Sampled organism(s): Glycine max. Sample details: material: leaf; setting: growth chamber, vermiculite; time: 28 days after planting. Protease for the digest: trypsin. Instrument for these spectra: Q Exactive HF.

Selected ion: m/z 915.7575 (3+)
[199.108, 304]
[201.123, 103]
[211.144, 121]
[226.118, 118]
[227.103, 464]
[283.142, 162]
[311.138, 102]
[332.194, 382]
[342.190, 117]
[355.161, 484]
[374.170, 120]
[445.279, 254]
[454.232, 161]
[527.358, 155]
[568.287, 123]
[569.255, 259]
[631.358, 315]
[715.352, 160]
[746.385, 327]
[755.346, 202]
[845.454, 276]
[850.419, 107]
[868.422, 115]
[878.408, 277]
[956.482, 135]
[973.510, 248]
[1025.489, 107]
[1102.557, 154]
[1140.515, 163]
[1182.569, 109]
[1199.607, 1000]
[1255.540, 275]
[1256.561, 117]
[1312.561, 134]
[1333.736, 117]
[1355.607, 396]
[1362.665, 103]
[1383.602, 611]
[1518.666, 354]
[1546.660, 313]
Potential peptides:
* GQRPEFYFDDGAYPEQVDWIGQK - 99%
PTMs: none
Chemical formula: C126H173N31O39
Precursor mass error: -0.0 ppm
Intensity explained: 82%
Protein's organism: Glycine max
Observed mass: 2744.251 Da
Explained peaks: y3 (332.194), y4 (445.279), y5 (631.358), y6 (746.385), y7 (845.454), y8 (973.510), y9 (1102.557), y10 (1199.607), y11 (1362.665), b3 (342.190), b5 (568.287), b6 (715.352), b8 (1025.489), b9 (1140.515), b10 (1255.540), b11 (1312.561), b12 (1383.602), b13 (1546.660), y8-NH3 (956.482), a12 (1355.607), a13 (1518.666), internal-PE-CO (199.108), internal-PE (227.103), internal-FY (311.138), internal-PEQ (355.161), internal-PEF (374.170), internal-PEQV (454.232), internal-PEQVD (569.255)